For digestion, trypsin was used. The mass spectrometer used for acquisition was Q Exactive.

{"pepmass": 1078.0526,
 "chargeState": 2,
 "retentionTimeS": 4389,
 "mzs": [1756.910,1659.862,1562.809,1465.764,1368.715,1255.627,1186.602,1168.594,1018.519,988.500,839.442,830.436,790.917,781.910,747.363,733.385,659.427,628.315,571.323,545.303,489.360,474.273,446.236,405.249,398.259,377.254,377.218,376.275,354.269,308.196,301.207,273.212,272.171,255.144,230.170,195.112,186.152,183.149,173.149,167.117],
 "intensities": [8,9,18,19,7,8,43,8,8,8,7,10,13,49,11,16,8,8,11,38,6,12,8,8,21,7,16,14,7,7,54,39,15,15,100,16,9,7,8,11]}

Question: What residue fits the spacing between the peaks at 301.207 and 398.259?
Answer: A gap of 97.052 fits proline (P), residue mass 97.053.

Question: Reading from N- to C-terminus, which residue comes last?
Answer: Arginine, i.e. R.

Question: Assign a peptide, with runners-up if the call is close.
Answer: (+229.16)-APPPPIS(+79.97)PTQLSDVSSPR (high)

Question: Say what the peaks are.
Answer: 272.171 -> y2; 446.236 -> y4; 545.303 -> y5; 747.363 -> y7; 988.500 -> y9; 1186.602 -> y11; 301.207 -> b1; 398.259 -> b2; 255.144 -> y2-17; 1168.594 -> y11-18; 1255.627 -> y12-98; 628.315 -> y12-98^2+; 1368.715 -> y13-98; 1465.764 -> y14-98; 733.385 -> y14-98^2+; 1562.809 -> y15-98; 781.910 -> y15-98^2+; 1659.862 -> y16-98; 830.436 -> y16-98^2+; 1756.910 -> y17-98; 273.212 -> a1; 167.117 -> internal PP-28; 195.112 -> internal PP; 308.196 -> internal PPI; 405.249 -> internal PPPI; 230.170 -> intact tag

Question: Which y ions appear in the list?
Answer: y2, y4, y5, y7, y9 and y11.

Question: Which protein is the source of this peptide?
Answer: Ankycorbin (RAI14, Q9P0K7), residues 275 to 292.

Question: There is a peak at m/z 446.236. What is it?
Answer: Peak at m/z 446.236, assigned y4: the last 4 residues (SSPR), charge 1+.